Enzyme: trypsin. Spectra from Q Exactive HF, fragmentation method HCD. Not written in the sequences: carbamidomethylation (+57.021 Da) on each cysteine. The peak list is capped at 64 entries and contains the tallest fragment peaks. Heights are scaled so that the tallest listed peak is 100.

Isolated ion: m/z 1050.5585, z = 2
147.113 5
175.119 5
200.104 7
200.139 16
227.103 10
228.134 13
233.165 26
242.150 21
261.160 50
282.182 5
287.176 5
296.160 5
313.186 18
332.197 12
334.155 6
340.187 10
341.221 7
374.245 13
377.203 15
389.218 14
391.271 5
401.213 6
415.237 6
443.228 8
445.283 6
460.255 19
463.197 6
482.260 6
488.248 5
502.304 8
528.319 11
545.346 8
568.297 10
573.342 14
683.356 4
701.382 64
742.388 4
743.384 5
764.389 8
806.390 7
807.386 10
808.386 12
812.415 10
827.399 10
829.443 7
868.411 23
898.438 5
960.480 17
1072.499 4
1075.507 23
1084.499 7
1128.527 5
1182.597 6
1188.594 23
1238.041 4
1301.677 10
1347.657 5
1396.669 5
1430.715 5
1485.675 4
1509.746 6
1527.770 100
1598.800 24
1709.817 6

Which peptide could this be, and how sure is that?
LFLQAPEILDMQPNITEK, probability 99%

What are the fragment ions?
y1+ (147.113), y3+ (377.203), y6+ (701.382), y7+ (829.443), y8+ (960.480), y9+ (1075.507), y10+ (1188.594), y11+ (1301.677), y12+ (1430.715), y13+ (1527.770), y13++ (764.389), y14+ (1598.800), b2+ (261.160), b3+ (374.245), b4+ (502.304), b5+ (573.342), y7-NH3+ (812.415), y13-H2O+ (1509.746), a2+ (233.165), a5+ (545.346), int QA (200.104), int NI-CO (200.139), int PE (227.103), int NI (228.134), int LQ (242.150), int LQA (313.186), int PEI (340.187), int FLQ (389.218), int FLQA (460.255), int PEILD (568.297)

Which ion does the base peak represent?
For m/z 1527.770, the assignment is y13+: the last 13 residues (PEILDMQPNITEK), charge 1+.

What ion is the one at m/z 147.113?
m/z 147.113 represents y1+, namely the last residue (K), charge 1+.